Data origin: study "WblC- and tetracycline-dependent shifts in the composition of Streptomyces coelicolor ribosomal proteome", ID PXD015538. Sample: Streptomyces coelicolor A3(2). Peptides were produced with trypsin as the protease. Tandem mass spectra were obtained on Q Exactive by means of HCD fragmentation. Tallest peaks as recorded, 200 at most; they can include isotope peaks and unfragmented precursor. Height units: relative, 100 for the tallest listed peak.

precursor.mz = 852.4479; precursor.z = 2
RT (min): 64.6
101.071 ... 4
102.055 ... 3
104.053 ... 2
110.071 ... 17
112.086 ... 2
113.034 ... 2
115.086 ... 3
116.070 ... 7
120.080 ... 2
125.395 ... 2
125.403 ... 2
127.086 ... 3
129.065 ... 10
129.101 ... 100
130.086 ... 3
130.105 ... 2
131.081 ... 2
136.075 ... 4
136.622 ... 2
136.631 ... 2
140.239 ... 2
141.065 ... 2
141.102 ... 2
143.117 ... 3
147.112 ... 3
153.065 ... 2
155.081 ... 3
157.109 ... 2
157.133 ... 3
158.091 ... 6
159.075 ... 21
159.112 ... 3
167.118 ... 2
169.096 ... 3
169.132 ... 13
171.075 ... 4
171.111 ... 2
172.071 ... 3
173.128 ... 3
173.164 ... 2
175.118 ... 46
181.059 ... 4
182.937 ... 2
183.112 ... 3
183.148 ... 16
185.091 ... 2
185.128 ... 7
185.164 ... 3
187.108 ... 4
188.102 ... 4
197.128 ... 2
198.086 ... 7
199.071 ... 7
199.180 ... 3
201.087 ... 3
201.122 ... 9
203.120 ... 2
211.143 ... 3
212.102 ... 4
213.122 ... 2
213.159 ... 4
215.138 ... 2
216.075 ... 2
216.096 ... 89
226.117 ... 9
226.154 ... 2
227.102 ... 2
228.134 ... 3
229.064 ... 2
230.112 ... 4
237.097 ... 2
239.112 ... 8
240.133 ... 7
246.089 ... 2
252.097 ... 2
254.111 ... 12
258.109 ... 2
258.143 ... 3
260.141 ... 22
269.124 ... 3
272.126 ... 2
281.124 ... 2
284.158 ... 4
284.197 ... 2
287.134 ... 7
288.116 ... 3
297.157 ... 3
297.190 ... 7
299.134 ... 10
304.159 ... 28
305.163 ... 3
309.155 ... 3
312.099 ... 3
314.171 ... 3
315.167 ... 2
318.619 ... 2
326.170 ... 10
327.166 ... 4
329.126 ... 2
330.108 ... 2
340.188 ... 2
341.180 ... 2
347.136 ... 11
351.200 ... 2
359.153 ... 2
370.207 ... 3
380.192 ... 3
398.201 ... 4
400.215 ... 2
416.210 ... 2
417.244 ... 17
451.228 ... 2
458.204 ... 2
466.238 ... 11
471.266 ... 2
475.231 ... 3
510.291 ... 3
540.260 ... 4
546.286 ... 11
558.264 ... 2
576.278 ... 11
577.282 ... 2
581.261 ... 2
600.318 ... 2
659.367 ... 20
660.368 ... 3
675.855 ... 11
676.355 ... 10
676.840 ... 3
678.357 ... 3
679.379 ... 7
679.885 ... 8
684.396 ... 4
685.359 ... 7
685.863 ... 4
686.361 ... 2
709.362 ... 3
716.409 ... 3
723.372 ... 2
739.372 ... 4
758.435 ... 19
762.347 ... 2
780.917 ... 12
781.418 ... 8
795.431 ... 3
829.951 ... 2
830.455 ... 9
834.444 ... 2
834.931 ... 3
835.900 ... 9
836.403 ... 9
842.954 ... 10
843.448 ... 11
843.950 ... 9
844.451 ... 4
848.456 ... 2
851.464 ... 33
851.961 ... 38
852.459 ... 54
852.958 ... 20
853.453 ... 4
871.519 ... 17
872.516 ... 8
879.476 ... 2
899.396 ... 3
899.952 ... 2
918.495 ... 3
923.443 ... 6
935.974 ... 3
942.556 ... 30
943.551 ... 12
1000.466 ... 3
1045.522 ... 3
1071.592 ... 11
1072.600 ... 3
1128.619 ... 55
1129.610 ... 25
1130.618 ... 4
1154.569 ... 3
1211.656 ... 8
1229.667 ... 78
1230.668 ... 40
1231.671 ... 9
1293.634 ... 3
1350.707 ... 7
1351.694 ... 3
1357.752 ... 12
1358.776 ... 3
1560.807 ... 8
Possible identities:
1. TNMKTGEALVIELER - 99%
Formula: C72H126N20O25S | Share of listed intensity explained: 46% | Taxon: Streptomyces coelicolor | Precursor neutral mass: 1702.881 Da | Residues the ladder does not order: T1-N2
Matched peaks:
175.12	y1
304.16	y2
417.24	y3
546.29	y4
659.37	y5
758.44	y6
871.52	y7
942.56	y8
1071.59	y9
1128.62	y10
1229.67	y11
1357.75	y12
679.38	y12^2+
216.10	b2
347.14	b3
475.23	b4
576.28	b5
762.35	b7
1045.52	b10
157.11	y1-H2O
158.09	y1-NH3
287.13	y2-NH3
400.22	y3-NH3
1211.66	y11-H2O
198.09	b2-H2O
199.07	b2-NH3
329.13	b3-H2O
330.11	b3-NH3
458.20	b4-NH3
558.26	b5-H2O
188.10	a2
131.08	internal-TG-CO
141.07	internal-TG-H2O
157.13	internal-AL-CO
159.08	internal-TG
185.13	internal-AL
185.16	internal-LV-CO
201.09	internal-EA
213.16	internal-LV
246.09	internal-NM
260.14	internal-MK
284.20	internal-ALV
288.12	internal-TGE
314.17	internal-EAL
359.15	internal-TGEA
416.21	internal-KTGE
102.06	imm. E
104.05	imm. M
112.09	imm. R-NH3
305.16	y2 iso1
577.28	b5 iso1
660.37	y5 iso1
679.89	y12^2+ iso1
872.52	y7 iso1
943.55	y8 iso1
1072.60	y9 iso1
1230.67	y11 iso1
1231.67	y11 iso2